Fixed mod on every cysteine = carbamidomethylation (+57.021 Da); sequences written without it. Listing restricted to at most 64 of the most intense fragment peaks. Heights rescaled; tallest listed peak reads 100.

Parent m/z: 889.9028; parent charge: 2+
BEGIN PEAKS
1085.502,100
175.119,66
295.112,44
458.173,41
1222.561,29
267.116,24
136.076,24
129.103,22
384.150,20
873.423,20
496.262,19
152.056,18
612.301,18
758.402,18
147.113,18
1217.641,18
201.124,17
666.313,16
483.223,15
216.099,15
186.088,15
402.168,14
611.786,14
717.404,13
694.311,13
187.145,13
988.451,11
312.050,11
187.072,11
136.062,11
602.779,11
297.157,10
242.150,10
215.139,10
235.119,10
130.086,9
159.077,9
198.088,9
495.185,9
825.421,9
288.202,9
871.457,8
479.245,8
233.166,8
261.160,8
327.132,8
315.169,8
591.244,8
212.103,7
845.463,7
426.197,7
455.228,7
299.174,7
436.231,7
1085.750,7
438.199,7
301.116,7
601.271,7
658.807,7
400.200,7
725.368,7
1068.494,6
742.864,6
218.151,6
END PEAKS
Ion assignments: {"175.119": "y1 +R", "496.262": "y4 +PSH", "758.402": "y6 +YV", "873.423": "y7 +D", "988.451": "y8 +D", "1085.502": "y9 +P", "1222.561": "y10 +H", "611.786": "y10(2+)", "295.112": "b2 +MY", "458.173": "b3 +Y", "694.311": "b5 +VH", "602.779": "y10-H2O(2+)", "267.116": "a2", "666.313": "a5", "235.119": "int. HP", "400.200": "int. YVH", "136.076": "immonium Y"}
Rank 1: MYYVHPDDYVPSHR (confident)
Mods: none | Theoretical neutral mass: 1777.7882 Da | Precursor error: +1.6 ppm | Explained intensity: 49% | Bonds covered: 9 of 13 | Taxon: Caenorhabditis elegans | Observed mass: 1777.791 Da

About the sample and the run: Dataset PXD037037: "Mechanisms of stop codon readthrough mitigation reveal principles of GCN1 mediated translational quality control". The study's record names Caenorhabditis elegans and Homo sapiens. Proteolysis: trypsin. The instrument was Q Exactive HF, and the fragmentation method was HCD.